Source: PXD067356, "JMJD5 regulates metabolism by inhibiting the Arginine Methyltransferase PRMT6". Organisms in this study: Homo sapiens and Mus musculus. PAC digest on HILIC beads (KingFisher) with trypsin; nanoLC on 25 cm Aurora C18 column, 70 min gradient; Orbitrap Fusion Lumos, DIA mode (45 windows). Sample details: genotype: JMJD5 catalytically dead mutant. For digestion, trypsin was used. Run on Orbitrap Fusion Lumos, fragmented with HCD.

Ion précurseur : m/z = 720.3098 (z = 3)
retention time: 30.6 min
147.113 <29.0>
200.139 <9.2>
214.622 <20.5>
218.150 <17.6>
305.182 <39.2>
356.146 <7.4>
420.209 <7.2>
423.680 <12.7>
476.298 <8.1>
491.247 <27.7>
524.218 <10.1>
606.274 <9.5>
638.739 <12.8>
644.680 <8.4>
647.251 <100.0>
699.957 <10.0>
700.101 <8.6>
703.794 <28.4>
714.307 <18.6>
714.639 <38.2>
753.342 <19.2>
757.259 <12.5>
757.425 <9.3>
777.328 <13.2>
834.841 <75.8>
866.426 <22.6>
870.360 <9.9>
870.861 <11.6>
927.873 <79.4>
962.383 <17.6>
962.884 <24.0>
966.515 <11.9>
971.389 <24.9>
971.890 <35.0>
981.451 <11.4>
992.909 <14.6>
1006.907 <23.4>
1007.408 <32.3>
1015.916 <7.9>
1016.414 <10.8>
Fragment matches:
m/z 147.113: y1
m/z 200.139: y2-H2O
m/z 214.622: b3++
m/z 218.150: y2
m/z 305.182: y3
m/z 420.209: y4
m/z 423.680: b6++
m/z 491.247: y5
m/z 524.218: b8++
m/z 606.274: y6
m/z 638.739: b10-NH3++
m/z 647.251: b10++
m/z 703.794: b11++
m/z 714.307: p-H2O+++
m/z 714.639: p-NH3+++
m/z 753.342: y7
m/z 777.328: b12++
m/z 834.841: b13++
m/z 866.426: y8
m/z 870.360: b14++
m/z 870.861: b14++ isotope
m/z 927.873: b15++
m/z 962.383: b16-H2O++
m/z 962.884: b16-NH3++
m/z 971.389: b16++
m/z 971.890: b16++ isotope
m/z 981.451: y9
m/z 992.909: y17-H2O++
m/z 1006.907: b17++
m/z 1007.408: b17++ isotope
Putative peptide: RRDC(+57.02)EESNMDIFDADSAK
Est. probability: 0.99
Modifications: carbamidomethylation on C4 | Calculated mass: 2157.9055 Da | Precursor mass error: +0.9 ppm | Share of listed intensity explained: 89% | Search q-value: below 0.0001 | Precursor neutral mass: 2157.908 Da | Residues whose order the peaks leave open: R1-D3, C4-E6, S7-N8